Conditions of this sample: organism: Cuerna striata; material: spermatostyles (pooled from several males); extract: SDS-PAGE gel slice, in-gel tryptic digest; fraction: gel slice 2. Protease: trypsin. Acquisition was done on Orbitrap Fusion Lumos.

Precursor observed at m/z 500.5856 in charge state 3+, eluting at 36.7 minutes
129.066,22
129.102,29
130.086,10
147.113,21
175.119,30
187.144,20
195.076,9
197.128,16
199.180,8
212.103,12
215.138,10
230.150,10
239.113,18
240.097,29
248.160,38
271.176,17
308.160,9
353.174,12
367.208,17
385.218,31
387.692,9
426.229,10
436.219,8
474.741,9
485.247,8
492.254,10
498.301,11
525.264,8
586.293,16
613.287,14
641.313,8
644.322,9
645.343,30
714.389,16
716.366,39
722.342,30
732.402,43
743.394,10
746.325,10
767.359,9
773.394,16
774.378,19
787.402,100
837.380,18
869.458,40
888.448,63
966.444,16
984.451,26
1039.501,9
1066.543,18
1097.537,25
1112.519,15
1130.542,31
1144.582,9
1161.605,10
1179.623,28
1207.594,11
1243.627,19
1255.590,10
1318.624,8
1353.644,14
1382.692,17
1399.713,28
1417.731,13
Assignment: QQLM(ox)NHSFIHTK
Reliability: high
Mods: oxidation on M4 | Error: -0.1 ppm | Bonds covered: 9 of 11 | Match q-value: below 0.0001 | From protein: Uncharacterized protein (g.37650, A0A1B6GP07) | Residues: 119-130 | Neutral mass: 1498.735 Da | Residues the ladder does not order: S7-F8
Fragment annotation: 129.102 [y1-H2O+], 130.086 [y1-NH3+], 147.113 [y1+], 230.150 [y2-H2O+], 239.113 [b2-H2O+], 240.097 [b2-NH3+], 248.160 [y2+], 367.208 [y3-H2O+], 385.218 [y3+], 426.229 [y7-H2O++], 485.247 [internal HSFI], 492.254 [y8++], 498.301 [y4+], 714.389 [y6-H2O+], 732.402 [y6+], 869.458 [y7+], 1066.543 [y9-CH4SO+], 1112.519 [y9-H2O+], 1130.542 [y9+], 1179.623 [y10-CH4SO+], 1243.627 [y10+], 1353.644 [b11+]